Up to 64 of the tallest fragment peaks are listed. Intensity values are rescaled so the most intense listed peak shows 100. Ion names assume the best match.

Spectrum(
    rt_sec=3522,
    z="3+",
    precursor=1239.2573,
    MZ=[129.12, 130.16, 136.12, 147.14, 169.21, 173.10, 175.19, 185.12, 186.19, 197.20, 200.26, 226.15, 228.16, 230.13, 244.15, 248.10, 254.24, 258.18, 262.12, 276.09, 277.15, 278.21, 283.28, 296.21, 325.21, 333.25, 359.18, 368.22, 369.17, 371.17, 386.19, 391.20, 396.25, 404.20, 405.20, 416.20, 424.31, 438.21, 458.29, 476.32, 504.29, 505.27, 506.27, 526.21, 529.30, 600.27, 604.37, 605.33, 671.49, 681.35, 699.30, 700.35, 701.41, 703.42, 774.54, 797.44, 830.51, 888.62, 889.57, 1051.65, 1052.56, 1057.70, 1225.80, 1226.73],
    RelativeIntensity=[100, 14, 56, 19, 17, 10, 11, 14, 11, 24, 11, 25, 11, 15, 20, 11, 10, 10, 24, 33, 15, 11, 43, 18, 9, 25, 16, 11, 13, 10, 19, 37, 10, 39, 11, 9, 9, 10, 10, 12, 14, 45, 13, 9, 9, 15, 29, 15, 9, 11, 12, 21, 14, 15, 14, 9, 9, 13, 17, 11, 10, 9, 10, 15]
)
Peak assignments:
- 147.14: y1 +K
- 262.12: y2 +D
- 333.25: y3 +A
- 505.27: y5 +TA
- 604.37: y6 +V
- 703.42: y7 +V
- 774.54: y8 +A
- 888.62: y9 +N
- 1051.65: y10 +Y
- 276.09: b2 +C(+57.02)D
- 600.27: b5 +KPV
- 699.30: b6 +V
- 830.51: b7 +M
- 529.30: b10^2 +VGA
- 129.12: y1-H2O
- 244.15: y2-H2O
- 681.35: b6-H2O
- 248.10: a2
- 386.19: b3-H2O or y4-H2O
- 404.20: y4 or b3
- 136.12: imm(Y)
- 506.27: y5 13C
- 605.33: y6 13C
Peptide: C(+57.02)DKPVVMVGAMRPSTSM(+15.99)SADGPFNLYNAVVTAADK [uncertain, 45%]; else C(+57.02)DKPVVMVGAM(+15.99)RPSTSMSADGPFNLYNAVVTAADK [uncertain, 40%]; else C(+57.02)DKPVVM(+15.99)VGAMRPSTSMSADGPFNLYNAVVTAADK [outside chance, 5%]
Same sequence; the site is what is uncertain.
Protein: L-asparaginase 2 (ansB, P00805)
Protein positions: 127-161
Measured neutral mass: 3714.750 Da

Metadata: Material from Escherichia coli was analysed. Experimental condition: material: cell pellet; medium: Mueller-Hinton II broth; time: overnight culture. The peptides result from digestion with trypsin. Acquisition: HCD on Orbitrap Fusion Lumos. The fragment scans are low resolution (about ±0.5 m/z).